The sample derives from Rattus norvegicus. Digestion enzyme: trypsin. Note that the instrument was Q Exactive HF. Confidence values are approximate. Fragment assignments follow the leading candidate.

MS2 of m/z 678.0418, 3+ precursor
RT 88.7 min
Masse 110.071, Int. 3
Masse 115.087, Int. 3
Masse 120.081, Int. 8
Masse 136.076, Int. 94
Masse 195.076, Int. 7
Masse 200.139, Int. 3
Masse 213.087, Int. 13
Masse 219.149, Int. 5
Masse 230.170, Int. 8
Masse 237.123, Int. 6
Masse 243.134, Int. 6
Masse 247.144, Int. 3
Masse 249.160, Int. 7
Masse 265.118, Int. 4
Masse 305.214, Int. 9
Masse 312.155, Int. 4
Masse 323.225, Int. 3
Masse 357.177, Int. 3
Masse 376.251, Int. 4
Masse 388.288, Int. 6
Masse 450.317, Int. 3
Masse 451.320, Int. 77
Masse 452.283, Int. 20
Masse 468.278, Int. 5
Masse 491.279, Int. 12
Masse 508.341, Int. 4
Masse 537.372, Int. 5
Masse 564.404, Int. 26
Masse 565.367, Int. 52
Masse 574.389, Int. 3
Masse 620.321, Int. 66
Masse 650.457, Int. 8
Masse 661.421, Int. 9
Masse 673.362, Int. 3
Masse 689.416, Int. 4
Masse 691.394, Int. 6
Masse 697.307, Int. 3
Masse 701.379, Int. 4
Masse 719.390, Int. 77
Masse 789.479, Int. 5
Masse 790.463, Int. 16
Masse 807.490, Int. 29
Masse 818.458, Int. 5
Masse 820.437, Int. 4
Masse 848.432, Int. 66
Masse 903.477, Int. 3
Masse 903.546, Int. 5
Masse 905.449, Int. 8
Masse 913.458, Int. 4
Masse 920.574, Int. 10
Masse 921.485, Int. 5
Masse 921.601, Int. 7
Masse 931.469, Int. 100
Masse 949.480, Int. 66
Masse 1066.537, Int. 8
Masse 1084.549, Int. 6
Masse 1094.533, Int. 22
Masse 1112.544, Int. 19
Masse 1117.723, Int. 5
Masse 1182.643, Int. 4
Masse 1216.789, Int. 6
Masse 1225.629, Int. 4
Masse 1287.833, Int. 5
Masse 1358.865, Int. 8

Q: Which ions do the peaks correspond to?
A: 931.469 [b6-H2O] | 136.076 [imm. Y] | 719.390 [b4] | 451.320 [y1] | 949.480 [b6] | 848.432 [b5] | 620.321 [b3] | 807.490 [y4] | 564.404 [y2] | 1094.533 [b7-H2O] | 1112.544 [b7] | 790.463 [y4-NH3] | 491.279 [b2] | 920.574 [y5] | 305.214 [whole tag] | 661.421 [y3-NH3] | 1084.549 [a7] | 243.134 [int(LE)] | 691.394 [a4] | 237.123 [int(TY-CO)] | 903.546 [y5-NH3] | 789.479 [y4-H2O] | 921.485 [a6] | 376.251 [b1] | 265.118 [int(TY)] | 820.437 [a5] | 701.379 [b4-H2O] | 1225.629 [b8] | 357.177 [int(LEN)]

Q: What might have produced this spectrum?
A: [TMTpro]-ADEVETYLENLK[TMTpro]
Reliability: 99%
Could also be: none